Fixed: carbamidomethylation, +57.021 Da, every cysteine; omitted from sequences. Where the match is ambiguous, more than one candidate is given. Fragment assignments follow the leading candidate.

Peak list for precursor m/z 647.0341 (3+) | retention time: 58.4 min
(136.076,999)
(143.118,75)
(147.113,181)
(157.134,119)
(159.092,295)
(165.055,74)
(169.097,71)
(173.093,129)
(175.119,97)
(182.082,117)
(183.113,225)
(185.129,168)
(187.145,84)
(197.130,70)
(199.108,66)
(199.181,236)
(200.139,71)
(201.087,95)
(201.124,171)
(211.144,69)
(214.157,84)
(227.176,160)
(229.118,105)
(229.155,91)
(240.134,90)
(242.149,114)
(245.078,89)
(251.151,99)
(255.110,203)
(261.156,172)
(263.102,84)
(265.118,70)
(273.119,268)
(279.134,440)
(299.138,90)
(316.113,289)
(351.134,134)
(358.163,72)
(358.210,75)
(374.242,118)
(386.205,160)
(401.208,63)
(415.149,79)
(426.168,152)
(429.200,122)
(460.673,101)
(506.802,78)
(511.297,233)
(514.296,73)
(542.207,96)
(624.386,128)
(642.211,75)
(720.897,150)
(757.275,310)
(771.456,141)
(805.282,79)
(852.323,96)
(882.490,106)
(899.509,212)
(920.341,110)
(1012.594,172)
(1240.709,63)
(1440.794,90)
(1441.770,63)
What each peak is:
316.113,AED internal
273.119,b3
511.297,y4
899.509,y7
255.110,b3-H2O
147.113,y1
261.156,y2
1012.594,y8
386.205,b4
720.897,y12++
771.456,y6
624.386,y5
429.200,IAED internal
374.242,y3
882.490,y7-NH3
1440.794,y12
506.802,y8++
358.210,a4
358.163,EDL internal
1240.709,y10
ID: GSQLIAEDLLQFLHLNK (99%)
Formula: C88H143N23O26; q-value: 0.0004; Residues the ladder does not order: G1-Q3, A6-E7, D8-L9

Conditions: The proteins were cleaved with trypsin. MS instrument: Q Exactive HF.